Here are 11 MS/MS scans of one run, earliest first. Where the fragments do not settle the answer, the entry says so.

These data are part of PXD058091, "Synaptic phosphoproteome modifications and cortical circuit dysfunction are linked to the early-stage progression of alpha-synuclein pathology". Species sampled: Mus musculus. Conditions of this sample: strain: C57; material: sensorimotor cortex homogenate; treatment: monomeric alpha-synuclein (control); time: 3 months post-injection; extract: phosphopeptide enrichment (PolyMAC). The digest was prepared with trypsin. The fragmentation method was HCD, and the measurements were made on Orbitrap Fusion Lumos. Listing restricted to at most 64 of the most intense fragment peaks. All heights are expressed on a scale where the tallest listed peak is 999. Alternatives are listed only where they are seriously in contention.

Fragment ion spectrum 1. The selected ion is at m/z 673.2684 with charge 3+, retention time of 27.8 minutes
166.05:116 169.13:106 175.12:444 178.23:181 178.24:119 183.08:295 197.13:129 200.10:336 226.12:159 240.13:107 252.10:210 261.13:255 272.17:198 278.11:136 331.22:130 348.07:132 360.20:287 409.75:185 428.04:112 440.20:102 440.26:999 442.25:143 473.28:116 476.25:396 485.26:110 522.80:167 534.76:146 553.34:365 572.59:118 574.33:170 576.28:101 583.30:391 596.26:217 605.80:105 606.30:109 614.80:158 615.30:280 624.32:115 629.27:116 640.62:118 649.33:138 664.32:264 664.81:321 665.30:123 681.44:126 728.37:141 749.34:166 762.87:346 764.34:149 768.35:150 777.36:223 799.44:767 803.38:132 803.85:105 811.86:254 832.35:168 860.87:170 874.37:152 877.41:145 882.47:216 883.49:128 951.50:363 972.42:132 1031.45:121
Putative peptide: AQS[+79.9663]GTDS[+79.9663]S[+79.9663]PEHKIPAPR - 60%; alternatively AQS[+79.9663]GT[+79.9663]DSS[+79.9663]PEHKIPAPR - 30%
The peaks do not settle the modification site.
Protein: Serine/arginine repetitive matrix protein 2 (Srrm2, Q8BTI8) | Residues: 1570-1586
Assigned peaks (best match): y1+ = 175.12, y2+ = 272.17, y4+ = 440.26, y5+ = 553.34, y6+ = 681.44, y7++ = 409.75, y9++ = 522.80, y10++ = 606.30, b2+ = 200.10, y14-H3PO4++ = 777.36, b2-NH3+ = 183.08

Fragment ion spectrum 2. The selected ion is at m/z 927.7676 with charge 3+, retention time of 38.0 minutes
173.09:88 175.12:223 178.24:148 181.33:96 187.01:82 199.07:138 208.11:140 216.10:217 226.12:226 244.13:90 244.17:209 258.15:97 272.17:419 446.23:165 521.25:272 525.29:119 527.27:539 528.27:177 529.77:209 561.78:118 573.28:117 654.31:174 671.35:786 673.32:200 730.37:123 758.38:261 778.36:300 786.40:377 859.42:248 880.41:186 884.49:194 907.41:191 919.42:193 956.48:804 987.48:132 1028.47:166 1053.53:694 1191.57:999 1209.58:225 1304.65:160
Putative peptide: KQAEDTISNASSQLSS[+79.9663]PPTSPQSSPR with an M+1 precursor - 85%; alternatively KQAEDTISNASSQLS[+79.9663]SPPTSPQSSPR with an M+1 precursor - 15%
The peaks do not settle the modification site.
Mods: phosphorylation on S16 | Protein: Rap guanine nucleotide exchange factor 2 (Rapgef2, Q8CHG7) | Residues: 1100-1125
Assigned peaks (best match): y1+ = 175.12, y2+ = 272.17, y4+ = 446.23, y6+ = 671.35, y7+ = 758.38, y8+ = 859.42, y9+ = 956.48, y10+ = 1053.53, y10++ = 527.27, b6+ = 673.32, b7+ = 786.40, b9+ = 987.48, b10++ = 529.77, b11++ = 573.28, y6-NH3+ = 654.31, y11-H3PO4++ = 561.78, y12-H3PO4+ = 1209.58, b10-NH3++ = 521.25, int. SQ = 216.10, int. PQ = 226.12

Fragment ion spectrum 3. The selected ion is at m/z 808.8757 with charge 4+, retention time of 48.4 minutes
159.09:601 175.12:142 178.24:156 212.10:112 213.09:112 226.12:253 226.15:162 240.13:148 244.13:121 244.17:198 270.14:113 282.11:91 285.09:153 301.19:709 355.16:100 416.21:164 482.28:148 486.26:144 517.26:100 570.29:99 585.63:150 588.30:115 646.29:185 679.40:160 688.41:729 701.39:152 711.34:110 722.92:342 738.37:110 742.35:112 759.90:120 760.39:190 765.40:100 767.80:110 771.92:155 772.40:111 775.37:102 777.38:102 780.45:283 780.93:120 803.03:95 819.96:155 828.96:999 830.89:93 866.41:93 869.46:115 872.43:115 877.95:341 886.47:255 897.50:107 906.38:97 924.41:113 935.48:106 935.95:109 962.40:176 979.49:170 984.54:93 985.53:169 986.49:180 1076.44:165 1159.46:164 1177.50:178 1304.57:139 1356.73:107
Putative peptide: DKELC[+57.0215]GGSDNTWDPDS[+79.9663]PPRKPVIATN[+0.9840]GPK - 80%
Assigned peaks: y2+ = 244.17, y3+ = 301.19, y4+ = 416.21, y5+ = 517.26, y6+ = 588.30, y7+ = 701.39, y9+ = 897.50, y13++ = 688.41, y14++ = 771.92, y16++ = 877.95, y16+++ = 585.63, y17++ = 935.48, b2+ = 244.13, b4+ = 486.26, b5+ = 646.29, b9+ = 962.40, b10+ = 1076.44, b11+ = 1177.50, y2-H2O+ = 226.15, y6-H2O+ = 570.29, y13-H2O++ = 679.40, y14-H3PO4++ = 722.92, y16-H3PO4++ = 828.96, y17-H3PO4++ = 886.47, b2-H2O+ = 226.12, b3-H2O+ = 355.16, b11-H2O+ = 1159.46, int. DP = 213.09, W immonium = 159.09

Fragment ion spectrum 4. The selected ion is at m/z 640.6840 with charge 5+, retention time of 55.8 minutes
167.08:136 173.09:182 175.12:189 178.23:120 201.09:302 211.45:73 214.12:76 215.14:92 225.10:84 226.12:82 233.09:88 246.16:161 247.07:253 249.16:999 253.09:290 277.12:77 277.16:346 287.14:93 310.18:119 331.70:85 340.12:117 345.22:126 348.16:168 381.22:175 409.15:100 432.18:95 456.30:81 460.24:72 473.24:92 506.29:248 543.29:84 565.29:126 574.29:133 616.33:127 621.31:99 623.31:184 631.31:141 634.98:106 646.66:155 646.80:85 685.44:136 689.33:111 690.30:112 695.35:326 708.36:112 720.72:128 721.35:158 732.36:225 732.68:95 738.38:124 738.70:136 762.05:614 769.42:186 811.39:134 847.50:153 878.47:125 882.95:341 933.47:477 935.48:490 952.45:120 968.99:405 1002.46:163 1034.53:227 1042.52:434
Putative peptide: DHSS[+79.9663]PFYSPSHNGLLADHHESLDNDVAR with an M+2 precursor - 35%; alternatively DHSSPFYS[+79.9663]PSHNGLLADHHESLDNDVAR with an M+2 precursor - 25%; alternatively DHSSPFY[+79.9663]SPSHNGLLADHHESLDNDVAR with an M+2 precursor - 15%; alternatively DHSS[+79.9663]PFYSPSHN[+0.9840]GLLADHHESLDNDVAR with an M+1 precursor - 5%
Protein: PALM2-AKAP2 fusion protein (Pakap, O54931) | Residues: 220-247
Assigned peaks (best match): y1+ = 175.12, y2+ = 246.16, y3+ = 345.22, y11++ = 646.80, b2+ = 253.09, b3+ = 340.12, b4-H3PO4+ = 409.15, a2+ = 225.10

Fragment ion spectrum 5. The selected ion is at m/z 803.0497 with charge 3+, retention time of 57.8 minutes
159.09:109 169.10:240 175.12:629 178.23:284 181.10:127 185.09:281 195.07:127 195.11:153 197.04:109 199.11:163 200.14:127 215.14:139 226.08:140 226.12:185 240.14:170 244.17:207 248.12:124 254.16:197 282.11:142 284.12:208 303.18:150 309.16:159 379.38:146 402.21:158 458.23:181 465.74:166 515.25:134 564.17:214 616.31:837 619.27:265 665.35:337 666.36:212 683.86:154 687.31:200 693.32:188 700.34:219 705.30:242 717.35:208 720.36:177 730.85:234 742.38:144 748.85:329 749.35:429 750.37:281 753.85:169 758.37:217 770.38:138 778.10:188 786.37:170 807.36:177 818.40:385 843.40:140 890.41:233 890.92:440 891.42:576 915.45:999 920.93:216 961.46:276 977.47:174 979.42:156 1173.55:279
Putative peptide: ETDKYIKEFGS[+79.9663]LPTTPSEQR with an M+1 precursor - 80%; alternatively ET[+79.9663]DKYIKEFGSLPTTPSEQR with an M+1 precursor - 5%
The peaks do not settle the modification site.
Protein: Syntaxin-7 (Stx7, O70439) | Residues: 65-84
Assigned peaks (best match): y1+ = 175.12, y2+ = 303.18, y5+ = 616.31, y6+ = 717.35, y7+ = 818.40, y8+ = 915.45, y8++ = 458.23, b6+ = 750.37, b5-H2O+ = 619.27

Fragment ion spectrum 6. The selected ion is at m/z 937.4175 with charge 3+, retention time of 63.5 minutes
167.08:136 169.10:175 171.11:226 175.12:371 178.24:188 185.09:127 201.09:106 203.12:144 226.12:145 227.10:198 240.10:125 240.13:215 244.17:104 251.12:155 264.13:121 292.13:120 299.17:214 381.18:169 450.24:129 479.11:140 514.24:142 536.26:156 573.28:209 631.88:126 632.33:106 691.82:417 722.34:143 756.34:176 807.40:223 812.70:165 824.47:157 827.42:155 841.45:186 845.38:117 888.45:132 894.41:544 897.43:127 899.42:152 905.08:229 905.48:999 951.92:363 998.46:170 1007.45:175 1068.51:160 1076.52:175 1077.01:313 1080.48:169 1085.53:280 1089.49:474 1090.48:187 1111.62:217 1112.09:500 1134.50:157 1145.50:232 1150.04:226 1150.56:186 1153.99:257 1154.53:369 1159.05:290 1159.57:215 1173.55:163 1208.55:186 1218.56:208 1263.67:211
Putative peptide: not identified

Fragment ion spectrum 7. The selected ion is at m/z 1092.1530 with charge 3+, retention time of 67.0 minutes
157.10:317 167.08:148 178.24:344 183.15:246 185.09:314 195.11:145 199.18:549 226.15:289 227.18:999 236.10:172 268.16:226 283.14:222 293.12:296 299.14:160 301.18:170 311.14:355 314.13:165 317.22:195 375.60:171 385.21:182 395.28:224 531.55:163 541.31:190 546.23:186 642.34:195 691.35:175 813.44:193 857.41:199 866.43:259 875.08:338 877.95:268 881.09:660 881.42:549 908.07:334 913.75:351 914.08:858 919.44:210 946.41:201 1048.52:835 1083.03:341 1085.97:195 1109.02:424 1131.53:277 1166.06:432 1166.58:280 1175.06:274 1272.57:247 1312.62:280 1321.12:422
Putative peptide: LLLPGS[+79.9663]S[+79.9663]PSS[+79.9663]PEDEVKDREGEVTASHGLK - 75%; alternatively LLLPGSS[+79.9663]PS[+79.9663]S[+79.9663]PEDEVKDREGEVTASHGLK - 10%
The peaks do not settle the modification site.
Protein: Protein furry homolog (Fry, E9Q8I9) | Residues: 1374-1402
Assigned peaks (best match): y3+ = 317.22, y5+ = 541.31, y12++ = 642.34, y15++ = 813.44, y16++ = 877.95, y19++ = 1048.52, b2+ = 227.18, y20-H3PO4++ = 1083.03, y22-H3PO4++ = 1175.06, a2+ = 199.18, int. LPG = 268.16

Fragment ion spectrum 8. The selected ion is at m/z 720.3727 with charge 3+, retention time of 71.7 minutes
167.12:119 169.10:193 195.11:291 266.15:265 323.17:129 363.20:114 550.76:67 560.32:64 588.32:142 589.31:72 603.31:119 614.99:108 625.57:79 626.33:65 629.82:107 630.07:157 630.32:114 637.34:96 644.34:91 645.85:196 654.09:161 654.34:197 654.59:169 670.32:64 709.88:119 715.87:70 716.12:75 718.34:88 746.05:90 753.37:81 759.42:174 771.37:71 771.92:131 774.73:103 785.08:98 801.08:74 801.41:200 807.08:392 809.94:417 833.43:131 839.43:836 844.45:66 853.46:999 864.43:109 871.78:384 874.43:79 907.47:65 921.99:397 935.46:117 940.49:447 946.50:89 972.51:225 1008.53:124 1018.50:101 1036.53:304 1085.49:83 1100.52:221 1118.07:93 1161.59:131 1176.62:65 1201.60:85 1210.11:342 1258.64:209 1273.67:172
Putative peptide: AVGKDNFTLIPEGVN[+0.9840]GIEER - 75%
Assigned peaks: y5+ = 603.31, y6+ = 718.34, y8+ = 874.43, y10+ = 1100.52, y10++ = 550.76, b8+ = 833.43, b9+ = 946.50

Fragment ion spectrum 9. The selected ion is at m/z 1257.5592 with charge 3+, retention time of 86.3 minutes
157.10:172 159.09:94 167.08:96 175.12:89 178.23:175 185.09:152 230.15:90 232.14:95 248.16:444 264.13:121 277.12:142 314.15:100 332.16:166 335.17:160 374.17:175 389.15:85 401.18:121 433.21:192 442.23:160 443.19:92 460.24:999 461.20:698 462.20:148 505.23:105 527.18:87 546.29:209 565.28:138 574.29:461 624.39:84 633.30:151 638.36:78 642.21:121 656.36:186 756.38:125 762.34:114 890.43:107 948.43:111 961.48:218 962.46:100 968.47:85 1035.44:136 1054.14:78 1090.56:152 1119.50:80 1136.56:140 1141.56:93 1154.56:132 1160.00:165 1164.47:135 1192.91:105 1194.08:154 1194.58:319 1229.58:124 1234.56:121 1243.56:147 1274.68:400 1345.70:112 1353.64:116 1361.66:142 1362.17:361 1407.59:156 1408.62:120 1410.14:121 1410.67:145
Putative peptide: SPFEIIS[+79.9663]PPAS[+79.9663]PPEMTGQRVPSAPGQES[+79.9663]PVPDTK - 50%; alternatively SPFEIIS[+79.9663]PPAS[+79.9663]PPEMTGQRVPS[+79.9663]APGQESPVPDTK - 20%; alternatively SPFEIIS[+79.9663]PPAS[+79.9663]PPEMT[+79.9663]GQRVPSAPGQESPVPDTK - 10%
The peaks do not settle the modification site.
Protein: Microtubule-associated protein 1A (Map1a, Q9QYR6) | Residues: 1762-1795
Assigned peaks (best match): y2+ = 248.16, y4+ = 460.24, y6+ = 656.36, b2+ = 185.09, b3+ = 332.16, b4+ = 461.20, b5+ = 574.29, b10+ = 1119.50, b26++ = 1410.14, y2-H2O+ = 230.15, y4-H2O+ = 442.23, y6-H2O+ = 638.36, y11-H3PO4+ = 1136.56, y23-H3PO4++ = 1194.08, y23-NH3++ = 1234.56, y26-H3PO4++ = 1361.66, b2-H2O+ = 167.08, b3-H2O+ = 314.15, b4-H2O+ = 443.19, b7-H3PO4+ = 756.38, a2+ = 157.10, a4+ = 433.21, a5+ = 546.29, int. FE = 277.12, int. PFE = 374.17, y23-H3PO4++ M+1 = 1194.58, y26-H3PO4++ M+1 = 1362.17

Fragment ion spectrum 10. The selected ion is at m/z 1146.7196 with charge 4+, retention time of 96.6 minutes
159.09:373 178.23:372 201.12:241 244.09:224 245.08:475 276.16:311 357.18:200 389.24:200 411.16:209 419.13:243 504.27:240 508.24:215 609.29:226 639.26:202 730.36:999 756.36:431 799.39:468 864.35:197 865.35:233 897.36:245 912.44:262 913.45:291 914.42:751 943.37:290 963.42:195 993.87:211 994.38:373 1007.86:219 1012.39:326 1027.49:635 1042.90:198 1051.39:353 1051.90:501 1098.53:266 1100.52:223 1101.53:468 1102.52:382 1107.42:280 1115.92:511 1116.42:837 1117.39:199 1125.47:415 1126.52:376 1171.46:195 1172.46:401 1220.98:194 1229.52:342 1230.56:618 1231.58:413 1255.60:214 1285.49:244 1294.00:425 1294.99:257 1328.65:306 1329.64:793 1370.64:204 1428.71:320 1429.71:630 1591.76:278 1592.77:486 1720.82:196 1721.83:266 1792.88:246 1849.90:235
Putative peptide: SEN[+0.9840]GDSWKEHFC[+57.0215]DYTEDELNEILNGMDEVLDS[+79.9663]PEDLEK with an M+1 precursor - 90%
Mods: deamidation on N3, carbamidomethylation on C12 and phosphorylation on S32 | Protein: Ankyrin-2 (Ank2, Q8C8R3) | Residues: 1066-1103
Assigned peaks: y2+ = 276.16, y3+ = 389.24, y4+ = 504.27, y6+ = 730.36, y7+ = 897.36, y8+ = 1012.39, y9+ = 1125.47, b10+ = 1171.46, b16++ = 993.87, b17++ = 1051.39, b18++ = 1115.92, b19++ = 1172.46, b21++ = 1294.00, b31+++ = 1229.52, y6-NH3++ = 357.18, y7-H3PO4+ = 799.39, y8-H3PO4+ = 914.42, y8-H2O+ = 994.38, y9-H3PO4+ = 1027.49, y11-H3PO4+ = 1255.60, y12-H3PO4+ = 1370.64, b20-NH3++ = 1220.98, b21-NH3++ = 1285.49, int. NE = 244.09, int. EN[+0.9840] = 245.08, W immonium = 159.09, b17++ M+1 = 1051.90, b18++ M+1 = 1116.42

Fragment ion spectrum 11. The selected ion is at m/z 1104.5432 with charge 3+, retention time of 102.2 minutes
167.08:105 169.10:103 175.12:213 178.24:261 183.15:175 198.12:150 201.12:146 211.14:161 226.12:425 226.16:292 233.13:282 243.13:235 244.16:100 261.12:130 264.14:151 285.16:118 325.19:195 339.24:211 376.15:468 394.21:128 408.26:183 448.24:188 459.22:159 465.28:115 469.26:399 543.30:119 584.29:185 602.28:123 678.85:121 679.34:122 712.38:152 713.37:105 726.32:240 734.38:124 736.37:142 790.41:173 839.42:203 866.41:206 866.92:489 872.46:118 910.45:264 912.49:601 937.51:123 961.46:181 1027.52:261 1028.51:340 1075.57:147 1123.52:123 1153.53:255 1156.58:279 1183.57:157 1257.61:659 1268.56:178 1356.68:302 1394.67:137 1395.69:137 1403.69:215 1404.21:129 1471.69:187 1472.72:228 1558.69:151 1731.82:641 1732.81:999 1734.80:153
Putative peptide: LPKS[+79.9663]PPYTAFLGNLPYDVTEDSIKDFFR with an M+1 precursor - 85%; alternatively LPKSPPYT[+79.9663]AFLGNLPYDVTEDSIKDFFR with an M+1 precursor - 10%
The peaks do not settle the modification site.
Mods: phosphorylation on S4 | Protein: Eukaryotic translation initiation factor 4B (Eif4b, Q8BGD9) | Residues: 90-117
Assigned peaks (best match): y1+ = 175.12, y3+ = 469.26, y4+ = 584.29, y5+ = 712.38, y7+ = 912.49, y8+ = 1027.52, y9+ = 1156.58, y10+ = 1257.61, y11+ = 1356.68, y11++ = 678.85, y12+ = 1471.69, y12++ = 736.37, y14+ = 1731.82, y14++ = 866.41, b2+ = 211.14, b3+ = 339.24, b14++ = 790.41, y7-NH3++ = 448.24, y24-NH3++ = 1394.67, b4-H3PO4+ = 408.26, b9-H3PO4+ = 937.51, a2+ = 183.15, int. LGN = 285.16, int. NLP = 325.19, int. PYD = 376.15, int. PPYT = 459.22, y14++ M+1 = 866.92, y14+ M+1 = 1732.81